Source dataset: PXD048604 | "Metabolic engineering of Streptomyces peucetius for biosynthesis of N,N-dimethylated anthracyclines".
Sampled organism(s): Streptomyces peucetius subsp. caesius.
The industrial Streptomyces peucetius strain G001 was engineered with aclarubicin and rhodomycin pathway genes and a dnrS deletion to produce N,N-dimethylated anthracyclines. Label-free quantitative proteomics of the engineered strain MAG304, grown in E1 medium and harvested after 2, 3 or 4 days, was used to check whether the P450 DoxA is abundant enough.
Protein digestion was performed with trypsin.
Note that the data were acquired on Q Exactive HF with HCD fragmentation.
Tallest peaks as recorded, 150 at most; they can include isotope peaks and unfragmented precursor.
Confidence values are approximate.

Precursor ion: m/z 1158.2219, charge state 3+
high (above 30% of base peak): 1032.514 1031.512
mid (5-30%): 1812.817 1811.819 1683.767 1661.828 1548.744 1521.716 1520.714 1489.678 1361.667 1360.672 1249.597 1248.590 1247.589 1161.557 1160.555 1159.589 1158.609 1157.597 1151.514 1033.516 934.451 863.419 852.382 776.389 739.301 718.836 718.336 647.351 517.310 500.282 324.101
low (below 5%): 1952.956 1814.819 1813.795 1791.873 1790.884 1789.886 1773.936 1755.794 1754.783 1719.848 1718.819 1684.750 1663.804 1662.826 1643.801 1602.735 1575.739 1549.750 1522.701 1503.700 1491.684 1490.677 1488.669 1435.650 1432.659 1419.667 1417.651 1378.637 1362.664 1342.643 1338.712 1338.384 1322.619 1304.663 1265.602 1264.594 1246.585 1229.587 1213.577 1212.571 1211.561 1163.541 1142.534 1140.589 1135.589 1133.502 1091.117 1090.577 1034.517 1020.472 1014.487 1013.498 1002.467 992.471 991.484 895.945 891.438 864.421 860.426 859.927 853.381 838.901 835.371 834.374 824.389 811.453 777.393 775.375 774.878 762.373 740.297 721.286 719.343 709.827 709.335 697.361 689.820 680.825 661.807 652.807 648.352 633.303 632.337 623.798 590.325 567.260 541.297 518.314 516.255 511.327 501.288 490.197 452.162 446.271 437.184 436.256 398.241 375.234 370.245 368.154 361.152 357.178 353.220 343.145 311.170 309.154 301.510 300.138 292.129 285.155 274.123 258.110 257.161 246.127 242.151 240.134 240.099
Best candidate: EQQSEHLPAMLGGGLLGAYC[Carbamidomethyl]LSEPASGSDAASLR (prob. 99%)
Calculated monoisotopic mass: 3471.6399 Da; Precursor mass error: +1.2 ppm; Protein: Acyl-CoA dehydrogenase family protein (OGH68_05850, A0ABY6I230); Observed mass: 3471.644 Da
Ion assignments: 1031.512 y11; 1032.514 y11+i; 1247.589 y13; 852.382 b7; 517.310 y5; 1248.590 y13+i; 1160.555 y12; 863.419 y9; 1520.714 y15; 1360.672 y14; 1033.516 y11+2i; 1521.716 y15+i; 776.389 y8; 1811.819 y18; 1161.557 y12+i; 500.282 y5-NH3; 1151.514 b10; 718.336 b14^2; 1683.767 y16; 934.451 y10; 718.836 b14^2+i; 1661.828 b16; 1361.667 y14+i; 739.301 b6; 1249.597 y13+2i; 1548.744 b15; 1812.817 y18+i; 324.101 internal YC[Carbamidomethyl]; 1020.472 b9; 719.343 b14^2+2i; 375.234 y3; 1212.571 b23-H2O^2; 853.381 b7+i; 285.155 internal LGGG; 777.393 y8+i; 1264.594 b11; 834.374 b7-H2O; 1662.826 b16+i; 246.127 internal C[Carbamidomethyl]L-CO; 1142.534 y12-H2O; 1435.650 b14; 361.152 b6-H2O^2; 864.421 y9+i; 709.827 b14-NH3^2; 1133.502 b10-H2O; 1265.602 b11+i; 632.337 y6; 1014.487 y11-NH3; 501.288 y5-NH3+i; 992.471 a9; 1002.467 b9-H2O; 1789.886 b18; 446.271 y4; 518.314 y5+i; 1246.585 b11-H2O; 1549.750 b15+i; 1034.517 y11+3i; 835.371 b7-H2O+i; 292.129 internal GAY; 774.878 b15^2; 274.123 internal C[Carbamidomethyl]L; 240.099 b2-H2O; 689.820 b13^2; 1229.587 y13-H2O; 1013.498 y11-H2O; 824.389 a7; 1663.804 y33-NH3^2; 1755.794 y17+i; 1362.664 y14+2i; 1952.956 b19; 452.162 internal GAYC[Carbamidomethyl]; 623.798 b11-H2O^2; 775.375 b15^2+i; 709.335 b14-H2O^2; 516.255 y11^2; 1791.873 b18+2i; 721.286 b6-H2O; 368.154 b3-H2O; 1643.801 b16-H2O; 567.260 b10-H2O^2; 258.110 b2; 242.151 internal LGA; 1790.884 b18+i; 652.807 b12-NH3^2; 300.138 internal PAM; 1754.783 y17; 1417.651 b14-H2O; 1342.643 y14-H2O; 859.927 b17^2; 490.197 internal C[Carbamidomethyl]LSE; 437.184 internal YC[Carbamidomethyl]L; 680.825 y14^2; 1378.637 b13